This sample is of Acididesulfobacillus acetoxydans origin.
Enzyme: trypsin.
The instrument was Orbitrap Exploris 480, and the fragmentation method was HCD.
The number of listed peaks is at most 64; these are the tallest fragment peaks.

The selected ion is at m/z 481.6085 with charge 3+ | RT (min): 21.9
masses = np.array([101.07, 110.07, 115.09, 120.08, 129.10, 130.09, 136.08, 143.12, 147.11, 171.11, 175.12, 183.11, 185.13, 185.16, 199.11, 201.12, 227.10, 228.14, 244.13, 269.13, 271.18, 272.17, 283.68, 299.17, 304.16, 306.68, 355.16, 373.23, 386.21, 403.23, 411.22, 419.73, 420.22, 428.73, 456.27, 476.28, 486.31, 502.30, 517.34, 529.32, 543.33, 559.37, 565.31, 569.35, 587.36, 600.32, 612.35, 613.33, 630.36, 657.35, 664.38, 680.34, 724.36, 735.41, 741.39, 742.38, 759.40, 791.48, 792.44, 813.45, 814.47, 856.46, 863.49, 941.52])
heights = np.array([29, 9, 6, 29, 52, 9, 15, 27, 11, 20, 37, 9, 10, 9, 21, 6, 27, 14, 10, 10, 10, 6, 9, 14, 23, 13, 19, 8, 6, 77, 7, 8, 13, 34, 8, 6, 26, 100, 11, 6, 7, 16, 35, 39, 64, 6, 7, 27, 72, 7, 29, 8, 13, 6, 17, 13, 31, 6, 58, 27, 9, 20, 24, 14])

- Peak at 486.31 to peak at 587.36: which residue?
  That is a gap of 101.05, so it matches threonine (T) (residue mass 101.05).

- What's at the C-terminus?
  It is arginine (R).

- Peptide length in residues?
  It contains 12 residues.

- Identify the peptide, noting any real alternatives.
  KLMLTPEQVVER
Conf.: almost certain
Next best: none

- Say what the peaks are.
  y4	502.30
y3	403.23
y5	630.36
b5	587.36
b5-H2O	569.35
y1	175.12
y7^2+	428.73
y6	759.40
Imm-Q	101.07
y5-NH3	613.33
b7	813.45
internal PE	227.10
b4	486.31
y2	304.16
internal TP	199.11
y7	856.46
internal TP-CO	171.11
internal PEQ	355.16
y6-H2O	741.39
a5	559.37
internal QV	228.14
b8	941.52
y6-NH3	742.38
y5-H2O^2+	306.68
y7-NH3^2+	420.22
b3	373.23
y7-H2O^2+	419.73
y5-H2O	612.35
y3-NH3	386.21

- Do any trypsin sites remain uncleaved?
  1 missed: after K1.

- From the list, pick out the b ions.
  b3, b4, b5, b7 and b8.

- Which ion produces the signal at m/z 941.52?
  Assignment for m/z 941.52: b8, i.e. the first 8 residues (KLMLTPEQ), charge 1+.

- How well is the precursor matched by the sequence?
  Theoretical m/z 481.6060; mass error +5.1 ppm.